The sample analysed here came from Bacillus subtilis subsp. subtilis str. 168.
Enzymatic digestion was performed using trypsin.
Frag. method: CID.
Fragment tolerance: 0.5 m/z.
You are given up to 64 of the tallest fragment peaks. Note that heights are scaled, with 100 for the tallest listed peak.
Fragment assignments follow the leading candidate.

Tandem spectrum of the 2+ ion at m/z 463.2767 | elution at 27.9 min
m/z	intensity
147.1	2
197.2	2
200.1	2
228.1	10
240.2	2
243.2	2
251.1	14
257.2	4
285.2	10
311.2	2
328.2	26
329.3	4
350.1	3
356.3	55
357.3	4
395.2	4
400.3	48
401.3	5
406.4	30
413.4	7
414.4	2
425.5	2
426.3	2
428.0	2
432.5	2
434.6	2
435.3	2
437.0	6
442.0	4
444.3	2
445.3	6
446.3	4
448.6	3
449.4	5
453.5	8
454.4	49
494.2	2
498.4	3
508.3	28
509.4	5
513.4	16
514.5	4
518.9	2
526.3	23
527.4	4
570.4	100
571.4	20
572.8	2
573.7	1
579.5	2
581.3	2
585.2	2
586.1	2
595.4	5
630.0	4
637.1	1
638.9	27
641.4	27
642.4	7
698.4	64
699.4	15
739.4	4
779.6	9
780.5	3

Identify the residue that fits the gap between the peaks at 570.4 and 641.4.
A difference of 71.0 is observed; it matches alanine (A), residue mass 71.0.

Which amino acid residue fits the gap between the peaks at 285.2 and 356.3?
The difference is 71.1, which corresponds to alanine (A), residue mass 71.0.

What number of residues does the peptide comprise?
11 residues.

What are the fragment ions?
mz,ion
400.3,y4
513.4,y5
570.4,y6
641.4,y7
698.4,y8
406.4,y9^2
228.1,b3
285.2,b4
356.3,b5
413.4,b6
526.3,b7
779.6,b10
395.2,b6-H2O
508.3,b7-H2O
200.1,a3
328.2,a5
498.4,a7
595.4,a8
454.4,precursor-H2O^2
357.3,b5 iso1
401.3,y4 iso1
414.4,b6 iso1
509.4,b7-H2O iso1
514.5,y5 iso1
527.4,b7 iso1
571.4,y6 iso1
642.4,y7 iso1
699.4,y8 iso1
780.5,b10 iso1

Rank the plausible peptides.
GGLGAGLPGVK
Probability correct: 0.99

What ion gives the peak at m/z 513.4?
The peak at m/z 513.4 is y5: the last 5 residues (LPGVK), charge 1+.